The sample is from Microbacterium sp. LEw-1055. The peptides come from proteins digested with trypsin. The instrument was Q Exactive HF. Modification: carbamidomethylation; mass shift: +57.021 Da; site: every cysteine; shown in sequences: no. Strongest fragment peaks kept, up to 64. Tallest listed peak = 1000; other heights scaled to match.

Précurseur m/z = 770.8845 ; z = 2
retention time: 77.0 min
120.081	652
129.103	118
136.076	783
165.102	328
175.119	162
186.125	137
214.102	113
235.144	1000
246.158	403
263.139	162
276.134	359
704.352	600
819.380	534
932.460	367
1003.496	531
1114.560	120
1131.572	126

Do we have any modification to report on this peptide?
No, none.

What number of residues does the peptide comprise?
14 residues long.

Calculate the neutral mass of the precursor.
1539.754 Da, i.e. (m/z − 1.00728) × 2.

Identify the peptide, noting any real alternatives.
  YVFQAIDAGCAAVR	confident, 99%

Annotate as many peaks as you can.
235.144 a2, 136.076 immonium Y, 120.081 immonium F, 704.352 y7, 819.380 y8, 1003.496 y10, 932.460 y9, 276.134 FQ internal, 263.139 b2, 175.119 y1, 1131.572 y11

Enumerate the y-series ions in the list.
y1, y7, y8, y9, y10 and y11.

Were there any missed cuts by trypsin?
None.

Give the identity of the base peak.
You are looking at a2 at m/z 235.144, which corresponds to the first 2 residues (YV), charge 1+, minus CO.

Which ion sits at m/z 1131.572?
m/z 1131.572, ion y11, the last 11 residues (QAIDAGCAAVR), charge 1+.